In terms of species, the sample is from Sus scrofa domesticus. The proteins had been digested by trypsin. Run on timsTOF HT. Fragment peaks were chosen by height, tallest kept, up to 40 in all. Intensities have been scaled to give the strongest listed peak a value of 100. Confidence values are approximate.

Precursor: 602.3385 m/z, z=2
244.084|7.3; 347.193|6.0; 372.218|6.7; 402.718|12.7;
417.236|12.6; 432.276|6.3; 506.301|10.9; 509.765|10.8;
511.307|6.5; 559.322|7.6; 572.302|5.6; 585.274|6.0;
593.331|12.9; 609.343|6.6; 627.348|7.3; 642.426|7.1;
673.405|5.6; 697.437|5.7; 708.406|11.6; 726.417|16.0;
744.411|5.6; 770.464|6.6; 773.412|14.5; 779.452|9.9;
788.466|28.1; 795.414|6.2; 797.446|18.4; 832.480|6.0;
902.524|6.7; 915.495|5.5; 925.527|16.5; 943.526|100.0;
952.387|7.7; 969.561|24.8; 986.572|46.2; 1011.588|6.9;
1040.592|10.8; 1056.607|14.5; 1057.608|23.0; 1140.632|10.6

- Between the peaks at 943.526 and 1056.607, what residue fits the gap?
  They sit 113.081 apart, and that matches leucine or isoleucine (L/I) (residue mass 113.084).

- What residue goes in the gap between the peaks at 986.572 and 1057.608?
  The spacing of 71.036 matches alanine (A), whose residue mass is 71.037.

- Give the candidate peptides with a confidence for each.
  FIGLKTQPTAQ
ID confidence: 99%

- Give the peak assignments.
  y7 773.412, y9 943.526, y10 1056.607, b7 788.466, b9 986.572, b10 1057.608, y9-H2O 925.527, b7-H2O 770.464, b10-NH3 1040.592, p-H2O++ 593.331

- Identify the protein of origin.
  Apolipoprotein A-II (APOA2, A0A4X1VK69), residues 90 to 100; the same sequence is also encoded elsewhere (other genes: 3).

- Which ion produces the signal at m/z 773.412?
  m/z 773.412 is y7: the last 7 residues (KTQPTAQ), charge 1+.

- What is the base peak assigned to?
  At m/z 943.526 the ion is y9, which denotes the last 9 residues (GLKTQPTAQ), charge 1+.